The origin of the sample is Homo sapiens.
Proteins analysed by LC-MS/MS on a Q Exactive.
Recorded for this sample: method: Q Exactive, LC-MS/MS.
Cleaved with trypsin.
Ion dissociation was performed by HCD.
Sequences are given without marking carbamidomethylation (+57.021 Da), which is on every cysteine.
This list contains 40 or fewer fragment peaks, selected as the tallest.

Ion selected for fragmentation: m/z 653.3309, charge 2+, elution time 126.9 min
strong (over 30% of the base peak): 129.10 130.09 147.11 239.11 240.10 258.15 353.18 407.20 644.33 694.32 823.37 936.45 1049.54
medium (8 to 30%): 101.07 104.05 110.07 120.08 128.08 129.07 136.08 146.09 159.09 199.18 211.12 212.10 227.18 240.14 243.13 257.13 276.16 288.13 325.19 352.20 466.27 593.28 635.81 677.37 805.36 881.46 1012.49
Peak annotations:
y1: 147.11
y2: 276.16
y3: 407.20
y4: 593.28
y5: 694.32
y6: 823.37
y7: 936.45
y8: 1049.54
b2: 257.13
y1-18: 129.10
y1-17: 130.09
y2-18: 258.15
y6-18: 805.36
b2-18: 239.11
b2-17: 240.10
b3-18: 352.20
b3-17: 353.18
b4-17: 466.27
b7-18: 881.46
b8-18: 1012.49
a1: 101.07
parent-18^2: 644.33
internal LL-28: 199.18
internal LL: 227.18
internal LE: 243.13
internal TW: 288.13
Imm-M: 104.05
Imm-W: 159.09
Proposed peptide: QQLLETWMEK 99%
PTMs: none; Molecular formula: C58H92N14O18S; Calculated mass: 1304.6435 Da; Error: +2.9 ppm; Share of listed intensity explained: 82%; Cleavages seen: 8 of 9; Precursor neutral mass: 1304.647 Da; Residues whose order the peaks leave open: none